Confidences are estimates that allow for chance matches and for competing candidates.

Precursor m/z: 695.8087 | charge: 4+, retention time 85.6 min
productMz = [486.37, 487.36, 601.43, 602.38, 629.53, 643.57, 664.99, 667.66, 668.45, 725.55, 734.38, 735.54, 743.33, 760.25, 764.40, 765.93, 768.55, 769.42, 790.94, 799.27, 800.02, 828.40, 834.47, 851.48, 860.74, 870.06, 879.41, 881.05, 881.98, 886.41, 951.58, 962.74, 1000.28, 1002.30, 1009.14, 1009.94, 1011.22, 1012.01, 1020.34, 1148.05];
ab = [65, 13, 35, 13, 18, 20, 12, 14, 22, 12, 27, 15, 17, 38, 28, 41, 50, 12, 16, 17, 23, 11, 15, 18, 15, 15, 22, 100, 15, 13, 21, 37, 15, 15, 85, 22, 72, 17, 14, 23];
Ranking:
#1 NDTDQDAPYYQRPSSYDYDPTLR (0.99)
Formula: C120H170N32O45
Calculated monoisotopic mass: 2779.1998 Da
Matched intensity: 59%
Protein: Interference hedgehog (ihog, Q9VM64)
Position in protein: 791-813
Neutral mass: 2779.206 Da
Residues whose order the peaks leave open: N1-A7, Q11-R12, P13-S15, P20-R23
Annotation: 486.37 y4; 487.36 y4 iso1; 601.43 y5; 602.38 y5 iso1; 734.38 b12++; 760.25 b7; 764.40 y6; 799.27 y13++; 870.06 b15++; 879.41 y7; 881.05 y14++; 951.58 b16++; 962.74 y15++; 1009.14 b17++; 1011.22 y16++; 1020.34 b9; 1148.05 b19++

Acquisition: The specimen is from Drosophila melanogaster. Proteins were subjected to digestion with trypsin. Recorded with CID fragmentation (instrument: LTQ Orbitrap Velos). Fragment tolerance: 0.5 m/z.